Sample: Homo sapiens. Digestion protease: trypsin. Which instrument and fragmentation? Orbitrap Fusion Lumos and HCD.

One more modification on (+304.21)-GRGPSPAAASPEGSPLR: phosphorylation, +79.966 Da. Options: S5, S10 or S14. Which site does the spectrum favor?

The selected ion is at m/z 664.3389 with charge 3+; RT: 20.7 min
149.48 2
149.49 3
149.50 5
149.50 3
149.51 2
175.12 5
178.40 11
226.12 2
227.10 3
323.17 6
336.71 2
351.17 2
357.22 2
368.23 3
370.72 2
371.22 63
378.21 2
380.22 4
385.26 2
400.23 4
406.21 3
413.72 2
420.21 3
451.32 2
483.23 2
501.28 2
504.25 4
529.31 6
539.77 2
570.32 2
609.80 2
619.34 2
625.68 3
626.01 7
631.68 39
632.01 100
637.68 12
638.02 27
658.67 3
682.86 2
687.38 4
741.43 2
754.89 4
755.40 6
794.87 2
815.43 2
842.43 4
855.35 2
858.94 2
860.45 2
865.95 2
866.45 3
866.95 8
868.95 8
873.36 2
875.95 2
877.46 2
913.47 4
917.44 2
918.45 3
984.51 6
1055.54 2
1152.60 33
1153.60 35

Site: S5. Peptide: (+304.21)-GRGPS(+79.97)PAAASPEGSPLR. The assignment to S5 agrees with y9 at 913.47, y10 at 984.51 and y12 at 1152.60, while the assignment to S10 does not. Modification at S5 explains y5 at 529.31, y7 at 755.40 and y12 at 1152.60; modification at S14 does not.

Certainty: confident, 99%
Peak labels: y1 (175.12), int. PE (227.10), b4 2+ (336.71), y3-NH3 (368.23), b5-H3PO4 2+ (371.22), y7 2+ (378.21), y3 (385.26), b5 2+ (420.21), b7 2+ (504.25), y5 (529.31), b8 2+ (539.77), b10-H2O 2+ (609.80), p-H3PO4 3+ (631.68), b12-H3PO4 2+ (682.86), b5-H3PO4 (741.43), b14-H3PO4 2+ (754.89), y7 (755.40), b14-H2O 2+ (794.87), y8 (842.43), y9 (913.47), b6-H2O (918.45), y10 (984.51), y11 (1055.54), y12 (1152.60), y12 isotope (1153.60)